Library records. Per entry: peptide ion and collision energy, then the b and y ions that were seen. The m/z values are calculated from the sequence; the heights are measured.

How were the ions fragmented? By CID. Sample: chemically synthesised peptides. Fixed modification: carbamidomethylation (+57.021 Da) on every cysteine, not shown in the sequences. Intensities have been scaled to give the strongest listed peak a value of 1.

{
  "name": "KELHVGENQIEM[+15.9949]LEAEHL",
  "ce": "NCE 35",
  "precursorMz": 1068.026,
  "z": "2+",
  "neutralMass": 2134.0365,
  "peakList": [[1866.890,0.17,"b16"],[1737.848,0.07,"b15"],[1666.811,0.14,"b14"],[1627.763,0.10,"y14"],[1537.768,0.07,"b13"],[1528.695,0.34,"y13"],[1424.684,0.03,"b12"],[1342.631,0.10,"y11"],[1277.648,0.17,"b11"],[1148.606,0.21,"b10"],[1100.529,0.07,"y9"],[1003.978,0.31,"y17^2+"],[1002.478,1.00,"b17^2+"],[987.445,0.17,"y8"],[939.457,0.21,"y16^2+"],[933.949,0.17,"b16^2+"],[907.463,0.21,"b8"],[882.915,0.28,"y15^2+"],[869.427,0.07,"b15^2+"],[858.403,0.10,"y7"],[793.420,0.14,"b7"],[711.367,0.07,"y6"],[607.356,0.31,"b5"],[598.283,0.07,"y5"],[508.288,0.10,"b4"],[469.241,0.10,"y4"]]
}

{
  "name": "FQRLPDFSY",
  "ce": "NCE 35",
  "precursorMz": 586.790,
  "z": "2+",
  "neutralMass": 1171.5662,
  "peakList": [[991.500,0.62,"b8"],[904.468,1.00,"b7"],[757.399,0.08,"b6"],[741.345,0.12,"y6"],[642.372,0.03,"b5"],[628.261,0.80,"y5"],[545.319,0.89,"b4"],[531.209,0.02,"y4"],[513.256,0.01,"y8^2+"],[496.253,0.65,"b8^2+"],[452.737,0.06,"b7^2+"],[432.235,0.14,"b3"],[416.182,0.05,"y3"],[269.113,0.88,"y2"],[182.081,0.31,"y1"]]
}

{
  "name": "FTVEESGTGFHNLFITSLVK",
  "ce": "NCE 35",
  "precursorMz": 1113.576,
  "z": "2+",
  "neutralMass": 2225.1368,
  "peakList": [[1980.970,0.09,"b18"],[1867.886,0.09,"b17"],[1780.854,0.14,"b16"],[1749.917,0.14,"y16"],[1679.806,0.50,"b15"],[1620.874,0.50,"y15"],[1566.722,0.41,"b14"],[1533.842,0.77,"y14"],[1476.821,0.27,"y13"],[1419.654,0.50,"b13"],[1375.773,1.00,"y12"],[1318.752,0.50,"y11"],[1306.570,0.23,"b12"],[1192.527,0.36,"b11"],[1171.683,0.86,"y10"],[1055.468,0.27,"b10"],[1040.523,0.55,"b19^2+"],[1040.042,0.32,"y19^2+"],[1034.625,0.77,"y9"],[990.989,0.23,"b18^2+"],[989.518,0.73,"y18^2+"],[939.983,0.41,"y17^2+"],[934.447,0.23,"b17^2+"],[920.582,0.55,"y8"],[908.400,0.18,"b9"],[890.931,0.23,"b16^2+"],[875.462,0.41,"y16^2+"],[851.378,0.09,"b8"],[840.407,0.23,"b15^2+"],[810.941,0.36,"y15^2+"],[807.497,0.55,"y7"],[783.865,0.14,"b14^2+"],[767.425,0.14,"y14^2+"],[750.330,0.09,"b7"],[710.331,0.09,"b13^2+"],[693.309,0.14,"b6"],[688.390,0.14,"y12^2+"],[660.429,0.41,"y6"],[653.789,0.05,"b12^2+"],[586.345,0.09,"y10^2+"],[547.345,0.32,"y5"],[446.297,0.18,"y4"],[359.265,0.09,"y3"]]
}

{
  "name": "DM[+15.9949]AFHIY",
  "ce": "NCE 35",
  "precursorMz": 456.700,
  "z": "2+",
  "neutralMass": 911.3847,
  "peakList": [[731.318,0.34,"b6"],[650.330,1.00,"y5"],[618.234,0.17,"b5"],[579.293,0.33,"y4"],[481.175,0.09,"b4"],[432.224,0.32,"y3"],[399.186,0.13,"y6^2+"],[366.163,0.13,"b6^2+"],[334.107,0.27,"b3"],[325.668,0.02,"y5^2+"],[309.621,0.03,"b5^2+"],[295.165,0.12,"y2"],[263.070,0.42,"b2"],[182.081,0.62,"y1"]]
}

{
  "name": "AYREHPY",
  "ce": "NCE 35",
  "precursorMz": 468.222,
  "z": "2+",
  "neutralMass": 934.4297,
  "peakList": [[657.310,1.00,"b5"],[520.251,0.02,"b4"],[391.209,0.01,"b3"],[377.685,0.07,"b6^2+"],[329.159,0.03,"b5^2+"],[279.134,0.76,"y2"],[182.081,0.01,"y1"]]
}

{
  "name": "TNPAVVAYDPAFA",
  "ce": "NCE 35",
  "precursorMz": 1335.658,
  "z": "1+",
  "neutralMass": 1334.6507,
  "peakList": [[1246.610,1.00,"b12"],[1234.610,0.02,"y12"],[1099.542,0.17,"b11"],[1028.505,0.04,"b10"],[952.477,0.01,"y9"],[931.452,0.50,"b9"],[853.409,0.11,"y8"],[816.425,0.26,"b8"],[754.341,0.15,"y7"],[683.304,0.02,"y6"],[653.362,0.12,"b7"],[582.325,0.06,"b6"],[520.240,0.02,"y5"],[483.256,0.02,"b5"],[405.213,0.02,"y4"]]
}

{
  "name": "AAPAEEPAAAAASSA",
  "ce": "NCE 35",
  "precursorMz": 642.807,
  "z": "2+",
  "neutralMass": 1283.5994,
  "peakList": [[1142.532,0.01,"y13"],[1108.527,0.12,"b13"],[1021.495,0.24,"b12"],[974.443,0.08,"y11"],[950.458,0.32,"b11"],[879.421,0.66,"b10"],[845.400,0.82,"y10"],[808.384,0.56,"b9"],[737.346,0.17,"b8"],[716.357,1.00,"y9"],[666.309,0.05,"b7"],[619.305,0.20,"y8"],[569.257,0.88,"b6"],[548.267,0.16,"y7"],[477.230,0.41,"y6"],[440.214,0.58,"b5"],[406.193,0.35,"y5"],[335.156,0.12,"y4"],[311.171,0.04,"b4"],[264.119,0.09,"y3"]]
}

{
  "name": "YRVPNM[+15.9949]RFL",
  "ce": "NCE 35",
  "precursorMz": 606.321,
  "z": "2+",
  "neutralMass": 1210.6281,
  "peakList": [[892.471,0.50,"y7"],[793.403,1.00,"y6"],[777.371,0.07,"b6"],[696.350,0.11,"y5"],[630.336,0.14,"b5"],[582.307,0.18,"y4"],[540.774,0.86,"b8^2+"],[524.790,0.14,"y8^2+"],[516.293,0.11,"b4"],[467.240,0.82,"b7^2+"],[446.739,0.25,"y7^2+"],[435.271,0.75,"y3"],[419.240,0.36,"b3"],[397.205,0.04,"y6^2+"],[389.189,0.04,"b6^2+"],[320.172,0.64,"b2"],[279.170,0.18,"y2"]]
}